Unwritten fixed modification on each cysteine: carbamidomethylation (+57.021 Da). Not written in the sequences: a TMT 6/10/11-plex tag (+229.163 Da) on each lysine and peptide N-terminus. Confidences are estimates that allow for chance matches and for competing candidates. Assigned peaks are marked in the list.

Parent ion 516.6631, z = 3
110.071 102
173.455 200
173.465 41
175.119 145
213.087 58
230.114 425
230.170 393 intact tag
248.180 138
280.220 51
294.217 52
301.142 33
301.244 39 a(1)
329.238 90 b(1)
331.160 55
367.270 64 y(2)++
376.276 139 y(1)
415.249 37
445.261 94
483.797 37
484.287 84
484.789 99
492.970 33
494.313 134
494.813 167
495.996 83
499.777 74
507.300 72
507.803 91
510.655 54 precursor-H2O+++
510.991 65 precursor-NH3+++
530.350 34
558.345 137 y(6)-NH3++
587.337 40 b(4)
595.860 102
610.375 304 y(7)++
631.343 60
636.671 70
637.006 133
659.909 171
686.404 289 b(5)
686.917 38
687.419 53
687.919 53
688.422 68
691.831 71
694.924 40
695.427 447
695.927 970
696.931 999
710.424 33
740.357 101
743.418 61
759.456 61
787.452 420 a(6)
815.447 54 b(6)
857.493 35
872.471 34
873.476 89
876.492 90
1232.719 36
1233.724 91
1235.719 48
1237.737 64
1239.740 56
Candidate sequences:
1. VSGNVEKK - 99%
Modifications: only the fixed ones | Error: +1.5 ppm | Explained intensity: 25% | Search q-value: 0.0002 | Observed mass: 1546.967 Da | Order taken from the database: S2-N4

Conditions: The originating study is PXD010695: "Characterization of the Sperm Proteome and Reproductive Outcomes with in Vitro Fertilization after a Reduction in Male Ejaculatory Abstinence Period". The material is from Homo sapiens. Recorded for this sample: material: sperm from semen; clinical group: normal. The digesting enzyme was trypsin. MS/MS on Orbitrap Fusion, fragmentation by HCD.